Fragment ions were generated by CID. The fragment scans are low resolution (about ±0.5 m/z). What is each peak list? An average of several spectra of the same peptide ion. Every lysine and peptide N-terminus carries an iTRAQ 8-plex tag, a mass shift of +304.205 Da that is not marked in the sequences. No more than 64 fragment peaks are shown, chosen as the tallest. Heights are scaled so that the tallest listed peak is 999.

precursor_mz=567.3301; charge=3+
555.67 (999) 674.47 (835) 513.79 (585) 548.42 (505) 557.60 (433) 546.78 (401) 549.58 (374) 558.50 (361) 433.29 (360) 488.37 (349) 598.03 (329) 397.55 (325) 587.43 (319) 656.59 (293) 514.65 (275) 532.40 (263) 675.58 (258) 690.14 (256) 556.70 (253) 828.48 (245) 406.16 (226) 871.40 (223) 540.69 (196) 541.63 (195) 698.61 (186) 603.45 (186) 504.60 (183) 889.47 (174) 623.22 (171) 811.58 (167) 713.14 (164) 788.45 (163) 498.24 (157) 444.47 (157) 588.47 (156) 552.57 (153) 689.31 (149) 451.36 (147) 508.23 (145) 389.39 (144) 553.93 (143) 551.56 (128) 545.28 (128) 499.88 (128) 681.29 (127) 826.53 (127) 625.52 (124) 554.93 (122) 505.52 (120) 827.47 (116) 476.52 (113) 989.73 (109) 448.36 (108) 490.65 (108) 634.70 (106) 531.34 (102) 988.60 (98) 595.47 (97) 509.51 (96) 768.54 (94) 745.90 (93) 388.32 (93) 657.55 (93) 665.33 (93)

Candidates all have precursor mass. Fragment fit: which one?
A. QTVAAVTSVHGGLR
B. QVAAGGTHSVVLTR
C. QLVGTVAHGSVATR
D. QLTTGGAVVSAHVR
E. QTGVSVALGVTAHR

Best fit: B
For the b and y ions, the match counts are 3 for A, 17 for B, 6 for C, 5 for D and 5 for E.

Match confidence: 99%
Labelled peaks: y3 (389.39), b1 (433.29), y4 (488.37), y10^2 or b8^2 (513.79), b2 (532.40), b9-H2O^2 (548.42), b9^2 (557.60), y5 (587.43), y5 isotope (588.47), b10-H2O^2 (598.03), b3 (603.45), b11^2 (656.59), y6 or b4 (674.47), b12^2 (713.14), b6 (788.45), y7 (811.58), b7 (889.47)